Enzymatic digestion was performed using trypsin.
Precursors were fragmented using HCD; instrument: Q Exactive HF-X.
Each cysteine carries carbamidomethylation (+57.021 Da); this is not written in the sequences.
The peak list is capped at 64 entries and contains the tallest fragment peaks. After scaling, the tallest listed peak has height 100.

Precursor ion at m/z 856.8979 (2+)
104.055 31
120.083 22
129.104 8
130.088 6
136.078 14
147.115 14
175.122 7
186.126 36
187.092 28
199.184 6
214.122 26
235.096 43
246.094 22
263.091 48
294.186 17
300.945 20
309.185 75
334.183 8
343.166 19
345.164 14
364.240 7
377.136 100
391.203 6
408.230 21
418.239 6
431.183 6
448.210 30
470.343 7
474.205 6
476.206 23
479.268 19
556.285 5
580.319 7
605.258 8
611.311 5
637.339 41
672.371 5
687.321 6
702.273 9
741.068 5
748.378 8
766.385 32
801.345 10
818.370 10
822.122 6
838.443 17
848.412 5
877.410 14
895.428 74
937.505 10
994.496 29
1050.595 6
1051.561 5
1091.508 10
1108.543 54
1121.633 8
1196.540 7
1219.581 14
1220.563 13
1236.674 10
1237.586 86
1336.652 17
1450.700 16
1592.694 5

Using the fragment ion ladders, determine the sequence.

Precursor m/z 856.8979, charge 2+, neutral mass 1711.781 Da.

Starting from water plus a proton (19.018), the y series reads from the C-terminus:
y1 147.115: +128.097 = K
y2 294.186: +147.071 = F
y3 408.230: +114.044 = N
y4 479.268: +71.038 = A
y5 580.319: +101.051 = T
y6 637.339: +57.020 = G
y7 766.385: +129.046 = E
y8 895.428: +129.043 = E
y9 994.496: +99.068 = V
y10 1108.543: +114.047 = N
y11 1237.586: +129.043 = E
y12 1336.652: +99.066 = V
y13 1450.700: +114.048 = N
Step from the last y ion to MH+: 262.09 = perhaps D + F, or M + M (order unknown)

b series read N-terminus first; origin at a proton (1.007):
b2 263.091: +262.084 = perhaps D + F, or M + M (order unknown)
b3 377.136: +114.045 = N
b4 476.206: +99.070 = V
b 818.370: +342.164 = perhaps R + W (order unknown)

These steps get as far as [262.084 Da]NVENVEEGTANFK, leaving the gaps open.

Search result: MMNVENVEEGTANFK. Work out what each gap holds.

MM weighs 262.081, for the gap of 262.084.
Whole peptide: calculated 1711.755 Da, measured 1711.781.

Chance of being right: 99%
Peaks accounted for: 104.055 (immonium M); 120.083 (immonium F); 129.104 (y1-H2O); 130.088 (y1-NH3); 147.115 (y1); 186.126 (int. NV-CO); 214.122 (int. NV); 235.096 (a2); 246.094 (int. MN); 263.091 (b2); 294.186 (y2); 343.166 (int. NVE); 345.164 (int. MNV); 377.136 (b3); 391.203 (y3-NH3); 408.230 (y3); 448.210 (a4); 474.205 (int. MNVE); 476.206 (b4); 479.268 (y4); 580.319 (y5); 637.339 (y6); 702.273 (b6-NH3); 748.378 (y7-H2O); 766.385 (y7); 801.345 (b7-NH3); 818.370 (b7); 877.410 (y8-H2O); 895.428 (y8); 994.496 (y9); 1091.508 (y10-NH3); 1108.543 (y10); 1219.581 (y11-H2O); 1220.563 (y11-NH3); 1237.586 (y11); 1336.652 (y12); 1450.700 (y13)